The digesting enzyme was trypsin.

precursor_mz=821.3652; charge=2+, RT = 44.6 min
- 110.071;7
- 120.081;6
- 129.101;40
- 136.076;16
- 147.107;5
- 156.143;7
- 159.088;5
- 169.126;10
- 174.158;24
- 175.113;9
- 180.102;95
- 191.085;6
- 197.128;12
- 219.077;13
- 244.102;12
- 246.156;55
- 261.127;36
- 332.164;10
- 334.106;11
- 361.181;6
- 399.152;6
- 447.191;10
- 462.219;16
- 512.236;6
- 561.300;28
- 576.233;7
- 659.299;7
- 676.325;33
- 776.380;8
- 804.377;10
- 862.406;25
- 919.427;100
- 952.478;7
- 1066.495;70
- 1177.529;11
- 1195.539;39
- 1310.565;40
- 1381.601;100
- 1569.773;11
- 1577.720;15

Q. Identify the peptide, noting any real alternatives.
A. IM(ox)ADEFGWDVTDAR 99%

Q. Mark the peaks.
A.
1381.601,y12
919.427,y8
1066.495,y9
246.156,y2
1310.565,y11
1195.539,y10
261.127,b2
676.325,y6
561.300,y5
862.406,y7
197.128,b2-CH4SO
1177.529,y10-H2O
334.106,M(ox)AD internal
332.164,b3
447.191,b4
659.299,y6-NH3
576.233,b5
361.181,y3
120.081,Imm-F
512.236,b5-CH4SO

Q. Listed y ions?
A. y2, y3, y5, y6, y7, y8, y9, y10, y11 and y12.